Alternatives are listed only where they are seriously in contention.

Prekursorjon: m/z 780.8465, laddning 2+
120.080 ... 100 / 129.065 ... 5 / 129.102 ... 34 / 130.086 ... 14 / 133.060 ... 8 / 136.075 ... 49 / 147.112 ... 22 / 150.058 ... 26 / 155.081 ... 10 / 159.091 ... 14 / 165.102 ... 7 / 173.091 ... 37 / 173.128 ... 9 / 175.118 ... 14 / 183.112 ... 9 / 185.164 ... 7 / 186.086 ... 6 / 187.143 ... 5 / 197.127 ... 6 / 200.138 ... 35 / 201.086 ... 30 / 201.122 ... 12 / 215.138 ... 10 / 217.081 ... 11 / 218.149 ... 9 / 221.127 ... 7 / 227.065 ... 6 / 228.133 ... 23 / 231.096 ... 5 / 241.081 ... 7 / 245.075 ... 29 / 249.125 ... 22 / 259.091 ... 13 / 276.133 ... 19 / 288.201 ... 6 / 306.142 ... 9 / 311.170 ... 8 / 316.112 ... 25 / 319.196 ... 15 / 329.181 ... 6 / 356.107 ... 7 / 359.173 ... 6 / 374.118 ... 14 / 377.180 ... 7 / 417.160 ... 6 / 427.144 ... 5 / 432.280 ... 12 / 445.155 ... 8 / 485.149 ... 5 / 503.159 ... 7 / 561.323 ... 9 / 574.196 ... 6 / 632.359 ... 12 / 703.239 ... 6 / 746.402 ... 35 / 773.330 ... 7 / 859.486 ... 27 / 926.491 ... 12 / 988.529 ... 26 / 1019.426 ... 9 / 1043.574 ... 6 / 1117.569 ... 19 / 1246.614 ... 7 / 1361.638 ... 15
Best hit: NLTEGEEYTFQVM
Probability: 0.90
Chemical formula: C68H101N15O25S; Calculated monoisotopic mass: 1559.6814 Da; Precursor error: -1.9 ppm; Organism: Mus musculus; Specificity: one end was not made by the enzyme; Residues whose order the peaks leave open: N1-L2, E4-E7, Y8-F10
Matched peaks: [(120.080, "imm(F)"), (136.075, "imm(Y)"), (200.138, "a2"), (150.058, "y1"), (316.112, "EGE internal"), (228.133, "b2"), (249.125, "y2"), (1019.426, "b9-18"), (445.155, "EGEE internal"), (311.170, "b3-18"), (773.330, "b7"), (377.180, "y3"), (329.181, "b3"), (417.160, "TEGE internal"), (359.173, "y3-18")]

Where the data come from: Sample origin: Mus musculus. Digestion was done with trypsin. Instrument: Q Exactive HF (fragmentation by HCD).